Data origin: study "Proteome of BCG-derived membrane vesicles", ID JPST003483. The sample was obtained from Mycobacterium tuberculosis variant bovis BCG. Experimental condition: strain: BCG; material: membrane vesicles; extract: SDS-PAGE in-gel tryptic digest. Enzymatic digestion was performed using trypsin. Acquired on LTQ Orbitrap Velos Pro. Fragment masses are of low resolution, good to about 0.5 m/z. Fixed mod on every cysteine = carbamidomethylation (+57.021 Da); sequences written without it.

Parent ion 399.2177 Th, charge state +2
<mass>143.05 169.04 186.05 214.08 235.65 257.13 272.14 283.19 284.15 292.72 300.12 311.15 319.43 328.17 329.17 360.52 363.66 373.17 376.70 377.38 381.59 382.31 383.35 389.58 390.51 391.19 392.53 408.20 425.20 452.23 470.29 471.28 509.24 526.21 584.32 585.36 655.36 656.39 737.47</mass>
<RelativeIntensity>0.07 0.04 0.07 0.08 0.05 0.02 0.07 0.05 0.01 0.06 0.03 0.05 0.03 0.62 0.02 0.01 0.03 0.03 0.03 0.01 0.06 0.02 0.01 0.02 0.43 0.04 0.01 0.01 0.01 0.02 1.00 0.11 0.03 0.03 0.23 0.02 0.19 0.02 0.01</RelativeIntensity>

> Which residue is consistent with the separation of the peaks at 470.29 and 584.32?
Here the gap is 114.03, a match for asparagine (N) with its residue mass of 114.04.

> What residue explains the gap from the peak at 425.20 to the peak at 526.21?
The gap equals 101.01 and corresponds to threonine (T), which has a residue mass of 101.05.

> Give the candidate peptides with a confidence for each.
1. AAANPTPR, 99%

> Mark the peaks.
470.29 is y4+ | 328.17 is b4+ | 390.51 is precursor-H2O++ | 584.32 is y5+ | 655.36 is y6+ | 471.28 is y4+ isotope | 214.08 is b3+ | 143.05 is b2+ | 186.05 is a3+ | 272.14 is y2+ | 292.72 is y5++ | 311.15 is b4-NH3+ | 235.65 is y4++ | 300.12 is a4+ | 373.17 is y3+ | 509.24 is b6-NH3+ | 363.66 is y7++ | 526.21 is b6+ | 452.23 is y4-H2O+ | 585.36 is y5+ isotope | 656.39 is y6+ isotope | 408.20 is b5-NH3+ | 425.20 is b5+

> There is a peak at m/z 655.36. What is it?
Ion: y6+. m/z: 655.36. Corresponds to the last 6 residues (ANPTPR), charge 1+.

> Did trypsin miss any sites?
None present.

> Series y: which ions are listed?
y2, y3, y4, y5, y6 and y7.